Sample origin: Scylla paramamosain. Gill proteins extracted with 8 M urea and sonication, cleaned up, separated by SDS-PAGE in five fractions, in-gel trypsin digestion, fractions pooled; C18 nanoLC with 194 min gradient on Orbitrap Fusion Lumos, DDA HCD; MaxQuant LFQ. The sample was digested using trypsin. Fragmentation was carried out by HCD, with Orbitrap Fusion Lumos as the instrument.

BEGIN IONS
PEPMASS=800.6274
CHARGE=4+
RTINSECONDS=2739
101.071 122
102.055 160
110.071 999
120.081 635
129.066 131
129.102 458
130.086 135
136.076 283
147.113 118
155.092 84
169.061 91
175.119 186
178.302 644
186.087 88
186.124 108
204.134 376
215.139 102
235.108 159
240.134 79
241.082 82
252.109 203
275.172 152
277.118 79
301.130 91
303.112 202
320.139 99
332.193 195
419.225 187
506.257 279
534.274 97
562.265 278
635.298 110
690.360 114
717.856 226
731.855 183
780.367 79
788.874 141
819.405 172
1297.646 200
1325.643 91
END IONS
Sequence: M[Dioxidation]RLEKEIETYHNLLEGGQEDFESSGAGK
Confidence in the match: good, 85%
Next best: another sequence or form (speculative, 15%)
Mods: dioxidation on M1
Chemical formula: C135H211N37O51S
Error: +0.9 ppm
Share of listed intensity explained: 80%
Backbone bonds with an ion: 14 of 27
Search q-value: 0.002
Taxon: Homo sapiens
Neutral mass: 3198.480 Da
Ions assigned: H immonium at 110.07 | F immonium at 120.08 | y1-H2O at 129.10 | y2 at 204.13 | Y immonium at 136.08 | y6 at 506.26 | b4 at 562.27 | internal HN at 252.11 | b2-NH3 at 303.11 | a10 at 1297.65 | y4 at 332.19 | y5 at 419.23 | b11++ at 731.86 | b6 at 819.41 | E immonium at 102.06 | y3 at 275.17 | b12++ at 788.87 | y1-NH3 at 130.09 | internal GA at 129.07 | Q immonium at 101.07 | y1 at 147.11 | b5 at 690.36 | y7 at 635.30 | y2-H2O at 186.12 | b2 at 320.14 | a4 at 534.27 | b10 at 1325.64 | internal YH at 301.13 | internal GQ at 186.09 | b12-NH3++ at 780.37 | internal FE at 277.12